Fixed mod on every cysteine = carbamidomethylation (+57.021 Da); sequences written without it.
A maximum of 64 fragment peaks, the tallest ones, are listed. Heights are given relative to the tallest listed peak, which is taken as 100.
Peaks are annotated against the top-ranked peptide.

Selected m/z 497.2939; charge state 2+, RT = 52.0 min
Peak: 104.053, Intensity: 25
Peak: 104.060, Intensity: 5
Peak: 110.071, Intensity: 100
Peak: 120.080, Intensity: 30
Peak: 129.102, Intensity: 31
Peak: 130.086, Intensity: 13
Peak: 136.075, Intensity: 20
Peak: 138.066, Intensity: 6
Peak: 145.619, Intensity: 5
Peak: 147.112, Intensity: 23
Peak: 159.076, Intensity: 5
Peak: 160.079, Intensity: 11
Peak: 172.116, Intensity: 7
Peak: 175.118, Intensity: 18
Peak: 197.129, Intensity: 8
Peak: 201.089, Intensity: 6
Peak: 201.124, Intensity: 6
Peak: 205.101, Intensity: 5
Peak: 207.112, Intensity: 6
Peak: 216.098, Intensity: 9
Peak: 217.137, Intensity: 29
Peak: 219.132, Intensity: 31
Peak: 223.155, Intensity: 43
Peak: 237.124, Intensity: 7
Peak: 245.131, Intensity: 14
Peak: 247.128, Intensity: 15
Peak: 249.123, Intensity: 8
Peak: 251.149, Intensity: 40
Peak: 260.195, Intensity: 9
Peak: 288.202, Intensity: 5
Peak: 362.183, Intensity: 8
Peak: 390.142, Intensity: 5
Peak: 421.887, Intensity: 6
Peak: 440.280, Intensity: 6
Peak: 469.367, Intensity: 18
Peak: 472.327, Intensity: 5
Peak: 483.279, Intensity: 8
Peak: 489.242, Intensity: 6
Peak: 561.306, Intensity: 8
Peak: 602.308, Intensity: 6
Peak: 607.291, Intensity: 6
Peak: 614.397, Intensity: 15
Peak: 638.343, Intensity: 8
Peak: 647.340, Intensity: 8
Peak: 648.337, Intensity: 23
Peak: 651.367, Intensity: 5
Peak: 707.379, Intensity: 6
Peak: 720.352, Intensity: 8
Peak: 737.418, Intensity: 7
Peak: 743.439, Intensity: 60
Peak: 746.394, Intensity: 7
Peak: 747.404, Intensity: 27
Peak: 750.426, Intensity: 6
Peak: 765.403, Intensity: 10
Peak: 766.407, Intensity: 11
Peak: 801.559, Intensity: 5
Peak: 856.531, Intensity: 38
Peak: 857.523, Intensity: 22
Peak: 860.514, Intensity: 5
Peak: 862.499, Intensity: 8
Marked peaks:
110.071: immonium H
743.439: y7
223.155: a2
251.149: b2
856.531: y8
175.118: y1
614.397: y6
362.183: b3-H2O
288.202: y2
472.327: y4
Top hit: HLEAAALLR
P(correct): 99%
Modifications: none | Precursor mass error: -3.5 ppm | Intensity explained: 37% | Cleavages seen: 6 of 8 | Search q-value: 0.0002 | From protein: tRNA (adenine(58)-N(1))-methyltransferase non-catalytic subunit TRM6 (Trmt6, G3GSC9) | Protein positions: 356-364 | Residues the ladder does not order: A6-L7

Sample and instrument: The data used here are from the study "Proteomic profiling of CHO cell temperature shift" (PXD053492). The biological source of the sample is Cricetulus griseus. The sample: strain: CHO-K1 (monoclonal antibody producing); material: cells; medium: SFM-II; treatment: temperature shift to 31 °C. Peptides were produced with trypsin as the protease. Fragment spectra were generated by HCD and measured on Orbitrap Eclipse.